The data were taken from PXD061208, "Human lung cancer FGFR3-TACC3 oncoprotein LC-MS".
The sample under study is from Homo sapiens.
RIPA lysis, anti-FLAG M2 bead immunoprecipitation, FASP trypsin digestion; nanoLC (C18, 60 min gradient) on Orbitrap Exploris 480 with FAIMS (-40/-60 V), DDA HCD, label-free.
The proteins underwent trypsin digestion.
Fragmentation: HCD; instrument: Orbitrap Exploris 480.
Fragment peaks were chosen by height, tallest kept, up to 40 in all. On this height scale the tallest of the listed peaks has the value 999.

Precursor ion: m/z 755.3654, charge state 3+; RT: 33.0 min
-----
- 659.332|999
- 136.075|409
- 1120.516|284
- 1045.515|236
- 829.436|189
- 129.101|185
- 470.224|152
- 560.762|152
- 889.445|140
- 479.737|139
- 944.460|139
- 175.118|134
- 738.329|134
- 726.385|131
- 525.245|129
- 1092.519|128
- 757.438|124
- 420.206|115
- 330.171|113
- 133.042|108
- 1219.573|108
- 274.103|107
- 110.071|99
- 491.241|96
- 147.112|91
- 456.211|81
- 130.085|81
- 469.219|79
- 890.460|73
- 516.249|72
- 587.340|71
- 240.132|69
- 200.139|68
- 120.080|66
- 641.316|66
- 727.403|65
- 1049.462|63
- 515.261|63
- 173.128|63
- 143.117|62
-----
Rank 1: AQRPTATYC(cam)AVTDGIPAASEGK
Estimated probability: 99%
Other possibilities: none close
Theoretical neutral mass: 2263.0903 Da
Precursor mass error: -7.0 ppm
Backbone bonds with an ion: 11 of 21
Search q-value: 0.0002
Organism: Homo sapiens
Interpreted peaks:
* 147.112 = y_1
* 420.206 = y_4
* 491.241 = y_5
* 659.332 = y_7
* 330.171 = y_7²⁺
* 829.436 = y_9
* 944.460 = y_10
* 1045.515 = y_11
* 726.385 = b_7
* 889.445 = b_8
* 1049.462 = b_9
* 525.245 = b_9²⁺
* 1120.516 = b_10
* 560.762 = b_10²⁺
* 1219.573 = b_11
* 129.101 = y_1-H2O
* 130.085 = y_1-NH3
* 641.316 = y_7-H2O
* 738.329 = b_14-NH3²⁺
* 1092.519 = a_10
* 240.132 = internal-PAA
* 274.103 = internal-TDG
* 133.042 = imm(C(cam))
* 136.075 = imm(Y)